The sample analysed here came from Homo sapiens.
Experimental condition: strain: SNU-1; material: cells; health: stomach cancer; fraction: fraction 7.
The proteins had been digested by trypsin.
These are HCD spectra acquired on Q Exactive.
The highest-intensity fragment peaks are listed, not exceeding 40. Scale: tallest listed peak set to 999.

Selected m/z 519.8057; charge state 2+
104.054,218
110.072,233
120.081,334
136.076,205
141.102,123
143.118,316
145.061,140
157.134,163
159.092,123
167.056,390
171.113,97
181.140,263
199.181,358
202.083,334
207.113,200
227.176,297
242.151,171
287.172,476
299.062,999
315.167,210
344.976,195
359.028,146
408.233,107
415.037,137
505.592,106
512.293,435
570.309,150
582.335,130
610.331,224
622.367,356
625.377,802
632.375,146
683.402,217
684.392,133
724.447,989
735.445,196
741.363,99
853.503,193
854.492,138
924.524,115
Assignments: 120.081 imm. F | 145.061 b2 | 181.140 y1 | 202.083 b3 | 287.172 a4 | 315.167 b4 | 408.233 y3-NH3 | 512.293 y4 | 625.377 y5 | 724.447 y6
First choice: SGGIVISPFR[+6.0201] (0.99)
Precursor error: +0.3 ppm
Share of listed intensity explained: 38%
Bonds covered: 6 of 9
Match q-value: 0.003
Protein: Coiled-coil domain-containing protein 6 (CCDC6, Q16204)
Location: 46-55
Precursor neutral mass: 1037.597 Da
Order not fixed by the main ion series: S1-G2, S7-F9